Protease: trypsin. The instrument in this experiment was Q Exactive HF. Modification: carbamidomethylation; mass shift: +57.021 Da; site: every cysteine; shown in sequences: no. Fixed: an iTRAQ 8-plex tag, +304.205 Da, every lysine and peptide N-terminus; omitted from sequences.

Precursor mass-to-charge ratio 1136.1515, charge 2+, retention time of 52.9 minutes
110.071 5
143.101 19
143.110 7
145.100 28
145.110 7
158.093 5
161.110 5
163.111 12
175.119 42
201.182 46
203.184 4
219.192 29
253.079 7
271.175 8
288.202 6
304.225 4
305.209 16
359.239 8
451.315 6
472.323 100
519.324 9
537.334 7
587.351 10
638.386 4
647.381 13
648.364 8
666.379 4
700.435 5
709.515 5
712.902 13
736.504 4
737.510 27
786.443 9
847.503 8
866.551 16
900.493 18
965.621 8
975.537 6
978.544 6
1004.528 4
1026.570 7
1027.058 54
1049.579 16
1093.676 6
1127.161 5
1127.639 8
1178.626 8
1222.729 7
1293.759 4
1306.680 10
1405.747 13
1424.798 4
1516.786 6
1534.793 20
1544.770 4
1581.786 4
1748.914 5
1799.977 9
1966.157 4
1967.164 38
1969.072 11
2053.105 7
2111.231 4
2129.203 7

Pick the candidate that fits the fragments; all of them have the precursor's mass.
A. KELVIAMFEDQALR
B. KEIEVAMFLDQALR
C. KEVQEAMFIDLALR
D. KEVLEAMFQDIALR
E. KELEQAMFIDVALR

Candidate C.

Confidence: 99%
Identified fragments: 175.119 (y1); 288.202 (y2); 359.239 (y3); 472.323 (y4); 587.351 (y5); 700.435 (y6); 847.503 (y7); 978.544 (y8); 1049.579 (y9); 1178.626 (y10); 1306.680 (y11); 1405.747 (y12); 1534.793 (y13); 737.510 (b1); 866.551 (b2); 965.621 (b3); 1093.676 (b4); 1222.729 (b5); 1293.759 (b6); 1424.798 (b7); 712.902 (b7++); 786.443 (b8++); 1799.977 (b10); 900.493 (b10++); 158.093 (y1-NH3); 271.175 (y2-NH3); 1516.786 (y13-H2O); 709.515 (a1); 1127.639 (prec-NH3++)